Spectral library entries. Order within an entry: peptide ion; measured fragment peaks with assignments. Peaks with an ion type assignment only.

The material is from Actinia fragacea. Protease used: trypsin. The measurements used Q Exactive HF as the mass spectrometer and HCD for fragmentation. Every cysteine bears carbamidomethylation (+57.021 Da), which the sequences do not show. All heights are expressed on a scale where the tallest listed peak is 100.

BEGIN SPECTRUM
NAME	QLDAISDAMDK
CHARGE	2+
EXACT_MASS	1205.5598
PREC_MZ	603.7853
101.071(19) "a1"
129.102(47) "y1-H2O"
130.086(16) "y1-NH3"
147.112(40) "y1"
157.133(10) "internal AI-CO"
173.128(40) "internal IS-CO"
185.128(20) "internal AI"
201.122(19) "internal IS"
214.154(58) "a2"
224.138(22) "b2-H2O"
225.122(38) "b2-NH3"
242.149(13) "b2"
262.138(46) "y2"
274.102(18) "internal SDA"
339.166(23) "b3-H2O"
340.148(62) "b3-NH3"
357.175(10) "b3"
393.178(27) "y3"
410.202(19) "b4-H2O"
411.184(24) "b4-NH3"
464.215(45) "y4"
579.241(18) "y5"
594.778(50) "p-H2O++"
666.272(100) "y6"
725.342(11) "b7-H2O"
779.357(45) "y7"
796.377(17) "b8-H2O"
850.390(23) "y8"
965.416(55) "y9"
END SPECTRUM
P(correct): 99%